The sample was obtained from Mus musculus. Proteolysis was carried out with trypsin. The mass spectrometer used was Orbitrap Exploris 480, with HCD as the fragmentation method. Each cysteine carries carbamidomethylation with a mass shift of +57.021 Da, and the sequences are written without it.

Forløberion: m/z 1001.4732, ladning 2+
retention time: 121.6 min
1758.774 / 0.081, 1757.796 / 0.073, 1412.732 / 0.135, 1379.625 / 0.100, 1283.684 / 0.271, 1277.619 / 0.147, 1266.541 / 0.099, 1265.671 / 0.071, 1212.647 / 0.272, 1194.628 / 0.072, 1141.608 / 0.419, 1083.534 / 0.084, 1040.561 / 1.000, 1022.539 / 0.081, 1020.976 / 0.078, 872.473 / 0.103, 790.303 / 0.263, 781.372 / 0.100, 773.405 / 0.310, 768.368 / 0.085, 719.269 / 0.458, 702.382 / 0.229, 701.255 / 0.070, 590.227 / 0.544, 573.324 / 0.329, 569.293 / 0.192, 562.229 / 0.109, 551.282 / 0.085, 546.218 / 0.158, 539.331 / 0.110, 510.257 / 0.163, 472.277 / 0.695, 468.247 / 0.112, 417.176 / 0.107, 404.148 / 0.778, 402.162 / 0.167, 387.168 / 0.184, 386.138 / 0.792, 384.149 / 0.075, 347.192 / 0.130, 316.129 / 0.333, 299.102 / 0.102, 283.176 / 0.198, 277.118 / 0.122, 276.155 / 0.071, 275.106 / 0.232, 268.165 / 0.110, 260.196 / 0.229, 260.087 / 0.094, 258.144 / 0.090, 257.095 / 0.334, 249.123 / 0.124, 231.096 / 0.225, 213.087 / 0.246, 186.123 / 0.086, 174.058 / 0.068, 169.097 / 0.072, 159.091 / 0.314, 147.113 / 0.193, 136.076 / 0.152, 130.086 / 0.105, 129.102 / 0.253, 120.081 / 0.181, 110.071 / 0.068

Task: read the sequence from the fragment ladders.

The precursor ion (m/z 1001.4732, charge 2+) has a neutral mass of 2000.932 Da.

y ladder as read from the C-terminus, with water plus a proton (19.018) as the base:
y1 147.113: +128.095 = K
y2 260.196: +113.083 = L/I
y4 472.277: +212.081 = a gap consistent with D + P
y5 573.324: +101.047 = T
y7 773.405: +200.081 = a gap consistent with A + E
y8 872.473: +99.068 = V
y10 1040.561: +168.088 = a gap consistent with A + P
y11 1141.608: +101.047 = T
y12 1212.647: +71.039 = A
y13 1283.684: +71.037 = A
y14 1412.732: +129.048 = E
Going from the last y ion to the whole peptide (MH+): 589.21 = a gap, left open

Take a proton (1.007) as the start and read the b series from the N-terminus:
b1 174.058: +173.051 = M with the terminal +42.01
b2 275.106: +101.048 = T
b3 404.148: +129.042 = E
b4 590.227: +186.079 = W
b5 719.269: +129.042 = E
b6 790.303: +71.034 = A

The steps fix (ac)-MTEWEAAT<168.088>V<200.081>T<212.081>LK, where a mass stands for residues that they leave open. L is written for L/I.

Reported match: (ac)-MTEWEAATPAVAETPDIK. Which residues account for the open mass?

PA accounts for the 168.088 gap (calc. 168.090).
AE accounts for the 200.081 gap (calc. 200.080).
PD accounts for the 212.081 gap (calc. 212.080).
The peptide's calculated mass is 2000.940 Da.

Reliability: 99%
Peak annotations: 147.113 y1 | 260.196 y2 | 472.277 y4 | 573.324 y5 | 773.405 y7 | 872.473 y8 | 1040.561 y10 | 1141.608 y11 | 1212.647 y12 | 1283.684 y13 | 1412.732 y14 | 174.058 b1 | 275.106 b2 | 404.148 b3 | 590.227 b4 | 719.269 b5 | 790.303 b6 | 129.102 y1-18 | 130.086 y1-17 | 1194.628 y12-18 | 1265.671 y13-18 | 257.095 b2-18 | 386.138 b3-18 | 701.255 b5-18 | 562.229 a4 | 169.097 internal PA | 213.087 internal PD | 231.096 internal TE | 268.165 internal PAV | 316.129 internal EW | 387.168 internal WEA | 417.176 internal TEW | 468.247 internal PAVAE | 546.218 internal TEWE | 569.293 internal PAVAET | 159.091 imm(W)